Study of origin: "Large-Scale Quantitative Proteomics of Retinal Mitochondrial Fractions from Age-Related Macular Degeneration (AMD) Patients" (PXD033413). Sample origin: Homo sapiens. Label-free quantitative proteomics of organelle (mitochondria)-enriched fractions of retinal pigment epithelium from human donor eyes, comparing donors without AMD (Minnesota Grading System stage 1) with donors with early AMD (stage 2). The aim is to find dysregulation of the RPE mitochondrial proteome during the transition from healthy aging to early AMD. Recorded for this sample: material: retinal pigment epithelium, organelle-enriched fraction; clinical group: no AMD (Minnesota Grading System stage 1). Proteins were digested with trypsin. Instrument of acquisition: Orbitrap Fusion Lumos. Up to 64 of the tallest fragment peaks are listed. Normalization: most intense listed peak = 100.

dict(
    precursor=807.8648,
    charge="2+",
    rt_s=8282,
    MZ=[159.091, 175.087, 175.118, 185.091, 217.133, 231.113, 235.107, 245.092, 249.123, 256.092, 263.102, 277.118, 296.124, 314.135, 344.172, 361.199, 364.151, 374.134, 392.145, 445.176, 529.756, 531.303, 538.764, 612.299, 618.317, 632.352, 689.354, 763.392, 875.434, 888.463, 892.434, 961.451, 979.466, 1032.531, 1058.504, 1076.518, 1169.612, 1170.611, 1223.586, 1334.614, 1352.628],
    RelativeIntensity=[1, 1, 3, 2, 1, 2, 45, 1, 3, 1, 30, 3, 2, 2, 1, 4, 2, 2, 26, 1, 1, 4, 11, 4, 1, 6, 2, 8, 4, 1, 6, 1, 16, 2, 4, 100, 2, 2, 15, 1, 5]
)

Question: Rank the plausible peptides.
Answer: DFEFPSEMTGIWR 99%

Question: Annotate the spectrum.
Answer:
159.091: immonium W
175.118: y1
185.091: internal PS
235.107: a2
245.092: b2-18
249.123: internal FE-28
263.102: b2
277.118: internal FE
296.124: internal PSE-18
314.135: internal PSE
344.172: y2-17
361.199: y2
364.151: a3
374.134: b3-18
392.145: b3
445.176: internal PSEM
529.756: y9-18(2+)
531.303: y4
538.764: y9(2+)
612.299: y10(2+)
632.352: y5
763.392: y6
892.434: y7
961.451: y8-18
979.466: y8
1058.504: y9-18
1076.518: y9
1223.586: y10
1334.614: y11-18
1352.628: y11

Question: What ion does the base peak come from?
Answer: m/z 1076.518 = y9; the last 9 residues (PSEMTGIWR), charge 1+.

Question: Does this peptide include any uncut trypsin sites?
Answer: Missed sites: 0.

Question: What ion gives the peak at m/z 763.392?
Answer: m/z 763.392 corresponds to y6, i.e. the last 6 residues (MTGIWR), charge 1+.

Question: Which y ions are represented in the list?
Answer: y1, y2, y4, y5, y6, y7, y8, y9, y10 and y11.